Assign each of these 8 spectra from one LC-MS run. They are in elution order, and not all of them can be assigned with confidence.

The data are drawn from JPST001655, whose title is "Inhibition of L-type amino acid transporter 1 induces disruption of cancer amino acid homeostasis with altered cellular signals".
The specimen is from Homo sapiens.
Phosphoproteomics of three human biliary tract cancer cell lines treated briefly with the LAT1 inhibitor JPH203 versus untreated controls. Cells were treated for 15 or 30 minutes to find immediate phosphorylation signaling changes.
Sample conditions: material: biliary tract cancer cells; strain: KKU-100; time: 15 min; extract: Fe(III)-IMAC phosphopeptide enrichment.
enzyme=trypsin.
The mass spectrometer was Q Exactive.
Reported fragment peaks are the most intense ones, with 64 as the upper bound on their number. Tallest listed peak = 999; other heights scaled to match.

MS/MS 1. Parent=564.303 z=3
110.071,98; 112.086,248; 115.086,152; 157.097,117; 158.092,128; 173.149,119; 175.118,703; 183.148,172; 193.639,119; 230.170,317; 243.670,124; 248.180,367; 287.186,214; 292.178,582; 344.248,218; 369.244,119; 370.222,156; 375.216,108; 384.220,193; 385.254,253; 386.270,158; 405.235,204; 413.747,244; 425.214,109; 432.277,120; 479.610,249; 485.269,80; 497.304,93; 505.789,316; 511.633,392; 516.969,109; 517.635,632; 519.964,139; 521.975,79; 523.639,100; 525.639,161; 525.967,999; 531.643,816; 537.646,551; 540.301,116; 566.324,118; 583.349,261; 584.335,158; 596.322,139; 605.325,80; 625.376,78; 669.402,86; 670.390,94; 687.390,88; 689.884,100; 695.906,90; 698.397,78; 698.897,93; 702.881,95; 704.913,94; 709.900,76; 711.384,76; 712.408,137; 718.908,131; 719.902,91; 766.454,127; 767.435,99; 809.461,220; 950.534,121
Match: [+229.1629]-RQS[+79.9663]PSPSTRPIR
ID confidence: 90%
Lower-ranked matches: [+229.1629]-RQSPS[+79.9663]PSTRPIR 10%
Matched intensity: 42%
Backbone bonds with an ion: 5 of 11
Peak labels (best match):
112.086: imm(R-NH3)
158.092: y1-NH3+
175.118: y1+
193.639: b1++
230.170: intact tag
292.178: b3-H3PO4++
384.220: b5-H3PO4++
385.254: y3+
386.270: b1+
405.235: y7-NH3++
413.747: y7++
497.304: b2-NH3+
505.789: y9++
531.643: prec-H3PO4+++
540.301: y10-H3PO4++
583.349: b3-H3PO4+
625.376: y5-NH3+
709.900: b11-H3PO4++
712.408: y6-NH3+
767.435: b5-H3PO4+
809.461: y7-NH3+

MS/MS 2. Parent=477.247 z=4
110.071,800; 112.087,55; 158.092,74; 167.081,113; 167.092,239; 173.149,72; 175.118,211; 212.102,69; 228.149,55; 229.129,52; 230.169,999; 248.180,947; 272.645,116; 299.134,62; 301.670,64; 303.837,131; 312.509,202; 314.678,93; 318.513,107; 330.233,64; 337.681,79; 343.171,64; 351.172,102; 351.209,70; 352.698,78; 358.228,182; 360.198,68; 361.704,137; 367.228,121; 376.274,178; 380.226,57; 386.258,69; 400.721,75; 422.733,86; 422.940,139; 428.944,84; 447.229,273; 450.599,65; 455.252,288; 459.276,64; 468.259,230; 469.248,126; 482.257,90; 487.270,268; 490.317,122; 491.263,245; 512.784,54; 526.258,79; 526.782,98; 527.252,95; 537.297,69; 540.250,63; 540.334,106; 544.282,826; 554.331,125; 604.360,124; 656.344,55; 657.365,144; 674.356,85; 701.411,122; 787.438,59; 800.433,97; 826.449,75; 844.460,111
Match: [+229.1629]-HTS[+79.9663]HLGHAVLPSNAR
ID confidence: 55%
Lower-ranked matches: [+229.1629]-HT[+79.9663]SHLGHAVLPSNAR 40%
Peak labels (best match):
110.071: imm(H)
112.087: imm(R-NH3)
158.092: y1-NH3+
175.118: y1+
229.129: y2-NH3+
230.169: intact tag
272.645: y5++
299.134: internal-PSN
337.681: b4-H3PO4++
343.171: y3-NH3+
360.198: y3+
367.228: b1+
422.733: b6-H3PO4++
447.229: y4+
491.263: b7-H3PO4++
526.782: b8-H3PO4++
527.252: y5-NH3+
537.297: b3-H3PO4+
540.250: b7++
544.282: y5+
657.365: y6+
674.356: b4-H3PO4+
787.438: b5-H3PO4+
844.460: b6-H3PO4+

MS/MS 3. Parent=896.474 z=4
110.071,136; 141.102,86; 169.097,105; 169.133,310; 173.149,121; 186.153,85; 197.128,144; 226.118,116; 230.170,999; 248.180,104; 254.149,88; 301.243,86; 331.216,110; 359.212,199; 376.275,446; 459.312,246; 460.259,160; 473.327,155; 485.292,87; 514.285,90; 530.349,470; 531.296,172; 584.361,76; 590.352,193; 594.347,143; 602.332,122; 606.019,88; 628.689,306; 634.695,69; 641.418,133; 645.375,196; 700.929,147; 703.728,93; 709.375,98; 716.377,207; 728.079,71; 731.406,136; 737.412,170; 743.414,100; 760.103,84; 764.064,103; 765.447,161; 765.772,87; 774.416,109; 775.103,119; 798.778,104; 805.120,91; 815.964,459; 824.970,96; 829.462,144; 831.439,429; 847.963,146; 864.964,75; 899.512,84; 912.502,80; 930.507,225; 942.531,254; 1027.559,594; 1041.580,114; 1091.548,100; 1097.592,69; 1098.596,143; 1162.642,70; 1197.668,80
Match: [+229.1629]-ETAAGGLTLK[+229.1629]EERS[+79.9663]PQTLAPVGEDAM[+15.9949]K[+229.1629]
ID confidence: 95%
Matched intensity: 57%
Backbone bonds with an ion: 13 of 26
Peak labels:
230.170: intact tag
254.149: internal-PVG
331.216: a1+
359.212: b1+
376.275: y1+
459.312: y2-CH4SO+
460.259: b2+
530.349: y3-CH4SO+
531.296: b3+
594.347: y3+
602.332: b4+
645.375: y4-CH4SO+
700.929: b10++
709.375: y4+
716.377: b6+
765.447: b11++
774.416: y5-CH4SO+
829.462: b7+
831.439: b19+++
899.512: b13-NH3++
912.502: b8-H2O+
930.507: b8+
942.531: b14-H3PO4++
1027.559: y8-CH4SO+
1091.548: y8+
1098.596: y9-CH4SO+
1197.668: b19-H3PO4++

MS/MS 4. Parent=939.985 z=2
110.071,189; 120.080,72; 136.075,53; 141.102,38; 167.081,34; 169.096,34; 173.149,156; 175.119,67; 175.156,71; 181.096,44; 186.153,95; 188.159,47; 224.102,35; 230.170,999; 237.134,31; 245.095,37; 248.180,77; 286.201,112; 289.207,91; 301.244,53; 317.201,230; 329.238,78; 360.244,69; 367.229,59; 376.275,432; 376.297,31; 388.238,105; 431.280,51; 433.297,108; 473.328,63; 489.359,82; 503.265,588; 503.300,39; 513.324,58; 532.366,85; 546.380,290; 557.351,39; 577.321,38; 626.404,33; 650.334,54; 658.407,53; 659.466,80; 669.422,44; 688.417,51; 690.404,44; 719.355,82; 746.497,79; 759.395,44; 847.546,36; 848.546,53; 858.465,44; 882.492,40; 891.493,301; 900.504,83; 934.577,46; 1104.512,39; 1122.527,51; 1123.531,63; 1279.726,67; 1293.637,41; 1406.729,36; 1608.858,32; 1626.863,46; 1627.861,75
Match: [+229.1629]-SADFS[+79.9663]QSTSIGIK[+229.1629]
ID confidence: 98%
Matched intensity: 54%
Backbone bonds with an ion: 11 of 12
Peak labels:
120.080: imm(F)
230.170: intact tag
289.207: a1+
317.201: b1+
360.244: a2+
376.275: y1+
388.238: b2+
489.359: y2+
503.265: b3+
546.380: y3+
650.334: b4+
659.466: y4+
719.355: b5-H3PO4+
746.497: y5+
847.546: y6+
934.577: y7+
1122.527: b9-H3PO4+
1123.531: b9-H3PO4+ isotope

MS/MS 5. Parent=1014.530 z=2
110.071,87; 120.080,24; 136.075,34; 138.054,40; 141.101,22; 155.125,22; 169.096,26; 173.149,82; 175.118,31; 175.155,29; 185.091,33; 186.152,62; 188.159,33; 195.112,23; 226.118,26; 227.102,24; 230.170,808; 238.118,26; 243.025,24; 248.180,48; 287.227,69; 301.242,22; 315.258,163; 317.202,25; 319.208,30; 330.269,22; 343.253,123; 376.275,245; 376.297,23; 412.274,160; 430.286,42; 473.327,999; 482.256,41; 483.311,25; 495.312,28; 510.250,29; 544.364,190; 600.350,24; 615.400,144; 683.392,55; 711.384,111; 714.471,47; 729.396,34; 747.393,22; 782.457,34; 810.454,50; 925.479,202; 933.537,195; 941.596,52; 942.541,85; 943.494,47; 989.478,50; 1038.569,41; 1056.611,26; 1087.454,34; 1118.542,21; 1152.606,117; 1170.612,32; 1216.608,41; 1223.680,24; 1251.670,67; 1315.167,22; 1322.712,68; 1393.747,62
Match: [+229.1629]-IS[+79.9663]M[+15.9949]SEVDLNVAAPK[+229.1629]
ID confidence: 60%
Lower-ranked matches: [+229.1629]-ISM[+15.9949]S[+79.9663]EVDLNVAAPK[+229.1629] 40%
Peak labels (best match):
141.101: internal-AP-CO
169.096: internal-AP
230.170: intact tag
315.258: a1+
343.253: b1+
376.275: y1+
412.274: b2-H3PO4+
473.327: y2+
482.256: a2+
510.250: b2+
544.364: y3+
615.400: y4+
714.471: y5+
941.596: y7+
989.478: b7-H3PO4+
1087.454: b7+
1216.608: b9-H3PO4+

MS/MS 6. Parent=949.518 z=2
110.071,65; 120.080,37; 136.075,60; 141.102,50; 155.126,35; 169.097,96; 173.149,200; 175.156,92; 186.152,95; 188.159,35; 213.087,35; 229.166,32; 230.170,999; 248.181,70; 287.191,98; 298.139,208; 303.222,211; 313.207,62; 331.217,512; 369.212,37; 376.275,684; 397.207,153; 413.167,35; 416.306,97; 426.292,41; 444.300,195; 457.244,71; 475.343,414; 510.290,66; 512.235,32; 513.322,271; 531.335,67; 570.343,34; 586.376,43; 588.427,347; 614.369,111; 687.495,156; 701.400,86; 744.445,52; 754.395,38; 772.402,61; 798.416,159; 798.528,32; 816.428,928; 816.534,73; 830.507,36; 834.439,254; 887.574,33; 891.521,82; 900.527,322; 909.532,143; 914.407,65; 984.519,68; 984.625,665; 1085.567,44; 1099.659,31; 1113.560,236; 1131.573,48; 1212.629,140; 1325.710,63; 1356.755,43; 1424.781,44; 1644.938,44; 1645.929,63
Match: [+229.1629]-TIST[+79.9663]SDPAEVLVK[+229.1629]
ID confidence: 45%
Lower-ranked matches: [+229.1629]-TISTS[+79.9663]DPAEVLVK[+229.1629] 40%; [+229.1629]-TIS[+79.9663]TSDPAEVLVK[+229.1629] 10%
Peak labels (best match):
141.102: internal-PA-CO
169.097: internal-PA
213.087: internal-DP
230.170: intact tag
298.139: internal-PAE
303.222: a1+
331.217: b1+
376.275: y1+
397.207: internal-PAEV
413.167: internal-DPAE
416.306: a2+
426.292: b2-H2O+
444.300: b2+
475.343: y2+
510.290: internal-PAEVL
513.322: b3-H2O+
531.335: b3+
588.427: y3+
614.369: b4-H3PO4+
687.495: y4+
701.400: b5-H3PO4+
798.528: y5-H2O+
816.428: b6-H3PO4+
816.534: y5+
887.574: y6+
900.527: prec-H3PO4++
914.407: b6+
984.519: b8-H3PO4+
984.625: y7+
1099.659: y8+
1113.560: b9-H3PO4+
1212.629: b10-H3PO4+
1325.710: b11-H3PO4+
1356.755: y11-H3PO4+
1424.781: b12-H3PO4+

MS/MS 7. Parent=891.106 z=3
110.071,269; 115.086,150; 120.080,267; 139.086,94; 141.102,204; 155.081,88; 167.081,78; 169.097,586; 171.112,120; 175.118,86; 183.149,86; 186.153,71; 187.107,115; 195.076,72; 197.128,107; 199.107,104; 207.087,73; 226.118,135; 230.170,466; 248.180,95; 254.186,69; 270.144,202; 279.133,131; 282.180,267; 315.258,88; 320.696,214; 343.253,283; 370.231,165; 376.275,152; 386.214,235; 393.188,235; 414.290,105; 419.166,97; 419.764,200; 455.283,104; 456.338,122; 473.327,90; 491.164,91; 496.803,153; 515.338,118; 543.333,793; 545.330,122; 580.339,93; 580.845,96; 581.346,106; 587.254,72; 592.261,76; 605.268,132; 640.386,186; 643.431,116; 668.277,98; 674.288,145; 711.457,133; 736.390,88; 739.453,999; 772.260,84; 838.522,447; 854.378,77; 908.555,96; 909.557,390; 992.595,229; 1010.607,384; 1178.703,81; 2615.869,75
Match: [+229.1629]-LAEPVVATPALVAAAPTS[+79.9663]PDHS[+79.9663]PA
ID confidence: 90%
Lower-ranked matches: [+229.1629]-LAEPVVATPALVAAAPT[+79.9663]SPDHS[+79.9663]PA 5%
Matched intensity: 61%
Backbone bonds with an ion: 11 of 23
Peak labels (best match):
110.071: imm(H)
169.097: y2-H2O+
171.112: internal-VA
187.107: y2+
197.128: internal-PV
199.107: internal-TP
230.170: intact tag
270.144: internal-ATP
282.180: internal-PAL
315.258: a1+
343.253: b1+
393.188: y4-H3PO4+
414.290: b2+
491.164: y4+
515.338: a3+
543.333: b3+
605.268: y6-H3PO4+
640.386: b4+
711.457: a5+
739.453: b5+
772.260: y7-H3PO4+
838.522: b6+
909.557: b7+
992.595: b8-H2O+
1010.607: b8+
1178.703: b10+

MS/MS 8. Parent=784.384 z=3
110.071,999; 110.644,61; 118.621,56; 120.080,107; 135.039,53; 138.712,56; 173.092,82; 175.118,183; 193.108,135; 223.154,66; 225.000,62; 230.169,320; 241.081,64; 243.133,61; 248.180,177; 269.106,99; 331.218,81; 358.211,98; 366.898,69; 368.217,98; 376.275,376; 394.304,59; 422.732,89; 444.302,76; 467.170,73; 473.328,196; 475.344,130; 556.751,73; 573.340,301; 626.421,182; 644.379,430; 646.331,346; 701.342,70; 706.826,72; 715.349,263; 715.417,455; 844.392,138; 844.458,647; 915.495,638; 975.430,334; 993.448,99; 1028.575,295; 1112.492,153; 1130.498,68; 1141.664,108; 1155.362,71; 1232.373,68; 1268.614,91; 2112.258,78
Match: [+229.1629]-TIEAAEALLHMES[+79.9663]PTC[+57.0215]LR
ID confidence: 98%
Matched intensity: 67%
Backbone bonds with an ion: 11 of 17
Peak labels:
110.071: imm(H)
175.118: y1+
230.169: intact tag
243.133: internal-IE
269.106: internal-HM
331.218: b1+
444.302: b2+
556.751: y9-H3PO4++
573.340: b3+
644.379: b4+
646.331: y5+
715.349: y6-H3PO4+
715.417: b5+
844.392: y7-H3PO4+
844.458: b6+
915.495: b7+
975.430: y8-H3PO4+
1028.575: b8+
1112.492: y9-H3PO4+
1141.664: b9+